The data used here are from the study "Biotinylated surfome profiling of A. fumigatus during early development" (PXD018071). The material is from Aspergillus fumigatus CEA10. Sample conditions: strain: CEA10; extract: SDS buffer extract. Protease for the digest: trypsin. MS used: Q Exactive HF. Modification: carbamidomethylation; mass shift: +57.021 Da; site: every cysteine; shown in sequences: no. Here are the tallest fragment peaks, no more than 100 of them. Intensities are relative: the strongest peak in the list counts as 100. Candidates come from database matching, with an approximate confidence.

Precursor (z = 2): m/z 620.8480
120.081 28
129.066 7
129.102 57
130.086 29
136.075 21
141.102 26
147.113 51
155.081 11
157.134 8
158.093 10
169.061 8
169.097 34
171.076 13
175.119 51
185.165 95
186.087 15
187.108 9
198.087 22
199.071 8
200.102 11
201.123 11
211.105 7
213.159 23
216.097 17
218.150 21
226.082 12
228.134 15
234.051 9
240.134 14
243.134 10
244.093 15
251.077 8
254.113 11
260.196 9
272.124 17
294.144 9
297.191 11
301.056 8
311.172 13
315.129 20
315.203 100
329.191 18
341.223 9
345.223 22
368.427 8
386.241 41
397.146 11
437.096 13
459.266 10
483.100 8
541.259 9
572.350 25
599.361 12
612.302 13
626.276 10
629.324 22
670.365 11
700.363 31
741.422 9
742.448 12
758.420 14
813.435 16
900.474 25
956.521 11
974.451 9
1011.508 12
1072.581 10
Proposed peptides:
1. LVQSLANEAPAK - 0.99
Chemical formula: C54H93N15O18
Theoretical neutral mass: 1239.6823 Da
Matched intensity: 46%
Bonds covered: 8 of 11
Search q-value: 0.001
Species: Aspergillus fumigatus
Stretches of unproven order: L1-V2, S4-L5, N7-E8
Ions assigned: 129.102 [y1-18], 130.086 [y1-17], 147.113 [y1], 185.165 [a2], 201.123 [y2-17], 213.159 [b2], 218.150 [y2], 240.134 [int APA], 297.191 [y3-18], 315.129 [int ANE], 315.203 [y3], 386.241 [y4], 612.302 [y6-17], 629.324 [y6], 700.363 [y7], 900.474 [y9], 1011.508 [y10-17]